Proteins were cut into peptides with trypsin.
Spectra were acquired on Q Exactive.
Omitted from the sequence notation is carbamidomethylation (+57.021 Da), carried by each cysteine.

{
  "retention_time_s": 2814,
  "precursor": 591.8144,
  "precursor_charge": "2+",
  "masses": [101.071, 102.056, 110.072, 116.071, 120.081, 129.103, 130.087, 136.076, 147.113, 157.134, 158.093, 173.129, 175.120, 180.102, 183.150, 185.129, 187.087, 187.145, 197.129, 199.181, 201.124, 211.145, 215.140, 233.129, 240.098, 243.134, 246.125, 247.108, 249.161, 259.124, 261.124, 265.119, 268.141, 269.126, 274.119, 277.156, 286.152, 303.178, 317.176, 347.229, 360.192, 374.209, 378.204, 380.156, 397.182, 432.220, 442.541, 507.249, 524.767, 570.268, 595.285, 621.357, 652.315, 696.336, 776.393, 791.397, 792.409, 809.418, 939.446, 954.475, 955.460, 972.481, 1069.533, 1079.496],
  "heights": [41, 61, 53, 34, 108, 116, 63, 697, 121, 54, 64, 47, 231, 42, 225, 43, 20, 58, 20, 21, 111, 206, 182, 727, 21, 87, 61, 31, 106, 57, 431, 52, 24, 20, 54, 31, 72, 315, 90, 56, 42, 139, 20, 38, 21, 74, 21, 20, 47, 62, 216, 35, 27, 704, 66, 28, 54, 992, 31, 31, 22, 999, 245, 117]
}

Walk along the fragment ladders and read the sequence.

With a charge of 2+, the precursor at m/z 591.8144 amounts to 1181.614 Da as a neutral molecule.

Reading the y ions from the C-terminus, with water plus a proton (19.018) as the start:
y1 175.120: +156.102 = R
y2 303.178: +128.058 = Q
y3 432.220: +129.042 = E
y4 595.285: +163.065 = Y
y5 696.336: +101.051 = T
y6 809.418: +113.082 = L/I
y7 972.481: +163.063 = Y
y8 1069.533: +97.052 = P
From the final y ion to the whole peptide (MH+): 113.09 = L/I

b ions, from the N-terminus, starting at a proton (1.007):
b2 211.145: +210.138 = possibly L/I + P
b3 374.209: +163.064 = Y

Record: peptide LPYLTYEQR, matched; mass 1181.608 Da, calculated. Note that the steps do not separate L from I.

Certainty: very high, 99%
Ion assignments:
* 101.07 = Q immonium
* 102.06 = E immonium
* 136.08 = Y immonium
* 158.09 = y1-17
* 175.12 = y1
* 183.15 = a2
* 187.15 = internal LT-28
* 197.13 = internal LT-18
* 211.15 = b2
* 215.14 = internal LT
* 233.13 = internal PY-28
* 247.11 = internal TY-18
* 249.16 = internal YL-28
* 261.12 = internal PY
* 265.12 = internal TY
* 277.16 = internal YL
* 286.15 = y2-17
* 303.18 = y2
* 360.19 = internal YLT-18
* 374.21 = b3
* 378.20 = internal YLT
* 432.22 = y3
* 507.25 = internal LTYE
* 595.29 = y4
* 696.34 = y5
* 809.42 = y6
* 954.48 = y7-18
* 955.46 = y7-17
* 972.48 = y7
* 1069.53 = y8